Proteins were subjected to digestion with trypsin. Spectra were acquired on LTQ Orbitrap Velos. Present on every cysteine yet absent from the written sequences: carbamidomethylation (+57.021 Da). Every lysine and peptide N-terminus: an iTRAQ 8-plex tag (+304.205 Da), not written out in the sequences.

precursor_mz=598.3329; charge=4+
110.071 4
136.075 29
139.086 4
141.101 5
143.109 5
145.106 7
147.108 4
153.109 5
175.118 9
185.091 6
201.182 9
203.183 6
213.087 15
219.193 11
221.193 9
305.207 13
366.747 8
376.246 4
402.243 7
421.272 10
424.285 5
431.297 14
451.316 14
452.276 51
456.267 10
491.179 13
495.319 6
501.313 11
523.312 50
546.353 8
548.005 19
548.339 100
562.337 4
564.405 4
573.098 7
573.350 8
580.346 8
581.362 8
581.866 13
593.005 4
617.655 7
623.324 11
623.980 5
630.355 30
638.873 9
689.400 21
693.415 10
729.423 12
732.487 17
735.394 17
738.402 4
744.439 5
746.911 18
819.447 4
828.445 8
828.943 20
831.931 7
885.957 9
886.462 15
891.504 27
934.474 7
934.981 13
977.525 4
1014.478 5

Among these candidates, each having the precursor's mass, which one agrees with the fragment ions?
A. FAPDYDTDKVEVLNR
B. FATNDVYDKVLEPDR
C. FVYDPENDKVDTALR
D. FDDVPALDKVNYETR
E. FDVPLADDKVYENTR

Final answer: A, FAPDYDTDKVEVLNR. Compare the matched b and y ions: 16 for A, 6 for B, 2 for C, 2 for D and 2 for E.

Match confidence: fairly confident
Annotation: 136.075 (imm Y); 175.118 (y1); 185.091 (PD-CO internal); 213.087 (PD internal); 402.243 (y3); 424.285 (a1); 452.276 (b1); 495.319 (a2); 501.313 (y4); 523.312 (b2); 581.362 (y7²⁺); 623.324 (y13³⁺); 630.355 (y5); 638.873 (y8²⁺); 689.400 (y9²⁺); 729.423 (y6); 735.394 (b4); 738.402 (y10-NH3²⁺); 746.911 (y10²⁺); 819.447 (y11-H2O²⁺); 828.445 (y11²⁺); 885.957 (y12²⁺); 886.462 (y12²⁺ isotope); 934.474 (y13²⁺); 934.981 (y13²⁺ isotope)